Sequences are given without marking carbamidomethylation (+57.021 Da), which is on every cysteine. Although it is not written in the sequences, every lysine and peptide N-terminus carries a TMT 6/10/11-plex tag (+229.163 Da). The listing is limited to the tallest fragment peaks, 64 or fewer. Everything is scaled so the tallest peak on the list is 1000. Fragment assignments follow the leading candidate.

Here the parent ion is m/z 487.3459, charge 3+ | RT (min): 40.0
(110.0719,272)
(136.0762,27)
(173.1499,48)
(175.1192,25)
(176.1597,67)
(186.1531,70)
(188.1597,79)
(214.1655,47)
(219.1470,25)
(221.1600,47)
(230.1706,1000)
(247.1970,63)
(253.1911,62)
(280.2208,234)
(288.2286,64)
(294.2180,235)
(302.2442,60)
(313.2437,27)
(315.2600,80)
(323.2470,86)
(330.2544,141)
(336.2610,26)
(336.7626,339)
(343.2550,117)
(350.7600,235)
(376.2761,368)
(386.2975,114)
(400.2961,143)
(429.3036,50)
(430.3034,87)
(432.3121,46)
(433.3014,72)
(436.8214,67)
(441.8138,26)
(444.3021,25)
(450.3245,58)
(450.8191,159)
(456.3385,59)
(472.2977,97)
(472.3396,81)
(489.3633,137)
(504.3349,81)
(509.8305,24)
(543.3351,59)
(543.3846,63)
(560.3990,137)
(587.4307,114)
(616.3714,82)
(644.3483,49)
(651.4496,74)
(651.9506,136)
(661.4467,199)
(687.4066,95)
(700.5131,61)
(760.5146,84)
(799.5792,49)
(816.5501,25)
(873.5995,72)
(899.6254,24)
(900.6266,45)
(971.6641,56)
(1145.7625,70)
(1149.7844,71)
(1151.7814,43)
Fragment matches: y1 376.2761; y2 489.3633; y3 560.3990; y4 661.4467; y5 760.5146; y6 873.5995; b1 587.4307; b1(2+) 294.2180; b2 700.5131; b2(2+) 350.7600; b3 799.5792; b3(2+) 400.2961; b4 900.6266; b4(2+) 450.8191; b5 971.6641; b4-18(2+) 441.8138; cleaved tag 230.1706
Candidate: KLVTAIK [confident]
PTMs: only the fixed ones
Mass error: +3.6 ppm
Matched intensity: 46%
Bond coverage: 6 of 6
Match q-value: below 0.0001
Source protein: Selenoprotein W (Selenow, P63300)
Stretches of unproven order: none

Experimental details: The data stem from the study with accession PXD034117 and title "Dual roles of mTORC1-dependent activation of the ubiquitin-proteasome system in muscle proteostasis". The sample derives from Mus musculus. Experimental condition: material: skeletal muscle. enzyme=trypsin. The instrument in this experiment was Q Exactive HF.